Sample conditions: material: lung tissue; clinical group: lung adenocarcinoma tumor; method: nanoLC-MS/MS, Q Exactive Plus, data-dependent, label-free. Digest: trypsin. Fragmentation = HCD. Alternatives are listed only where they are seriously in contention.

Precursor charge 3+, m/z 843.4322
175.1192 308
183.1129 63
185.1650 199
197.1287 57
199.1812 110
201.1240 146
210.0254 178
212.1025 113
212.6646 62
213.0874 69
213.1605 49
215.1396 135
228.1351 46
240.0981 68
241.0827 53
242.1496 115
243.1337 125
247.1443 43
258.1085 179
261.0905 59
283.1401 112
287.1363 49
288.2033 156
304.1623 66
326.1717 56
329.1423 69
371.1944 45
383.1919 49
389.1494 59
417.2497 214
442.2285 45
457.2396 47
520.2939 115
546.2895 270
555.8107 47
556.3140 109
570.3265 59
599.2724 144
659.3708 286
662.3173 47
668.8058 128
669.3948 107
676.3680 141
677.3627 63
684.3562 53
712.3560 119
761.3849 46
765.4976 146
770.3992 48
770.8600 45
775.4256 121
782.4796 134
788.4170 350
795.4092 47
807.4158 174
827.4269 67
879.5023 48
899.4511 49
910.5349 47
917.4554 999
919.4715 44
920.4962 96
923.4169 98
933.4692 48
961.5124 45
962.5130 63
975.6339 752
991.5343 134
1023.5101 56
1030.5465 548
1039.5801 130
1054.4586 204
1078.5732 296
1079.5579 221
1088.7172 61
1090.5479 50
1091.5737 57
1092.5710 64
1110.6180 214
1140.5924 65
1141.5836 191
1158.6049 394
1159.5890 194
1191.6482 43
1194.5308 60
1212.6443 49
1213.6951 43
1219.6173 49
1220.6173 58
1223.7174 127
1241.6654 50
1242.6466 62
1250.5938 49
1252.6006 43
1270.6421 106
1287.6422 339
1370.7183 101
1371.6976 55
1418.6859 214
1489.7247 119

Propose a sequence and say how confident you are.
1. VLKEQALQEAMEQLEQ(deam)LELER [0.99]

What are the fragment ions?
y1: 175.1192
a2: 185.1650
b2: 213.1605
int. LE-CO: 215.1396
int. EQ-H2O: 240.0981
int. LQ: 242.1496
int. LE: 243.1337
int. EQ: 258.1085
int. ME: 261.0905
y2-NH3: 287.1363
y2: 304.1623
int. LQE: 371.1944
int. MEQ: 389.1494
y3: 417.2497
int. EQAL: 442.2285
int. KEQA: 457.2396
b9++: 520.2939
y4: 546.2895
b10++: 555.8107
y5: 659.3708
b6: 669.3948
y6-H2O: 770.3992
b7: 782.4796
y6: 788.4170
y7-H2O: 899.4511
b8: 910.5349
y7: 917.4554
y8: 1030.5465
b9: 1039.5801
b10: 1110.6180
y9-H2O: 1140.5924
y9-NH3: 1141.5836
y9: 1158.6049
b11: 1241.6654
y10: 1287.6422
y11: 1418.6859
y12: 1489.7247

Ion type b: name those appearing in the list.
b2, b6, b7, b8, b9, b10 and b11.

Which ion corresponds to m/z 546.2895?
mz=546.2895; ion=y4; description=the last 4 residues (ELER), charge 1+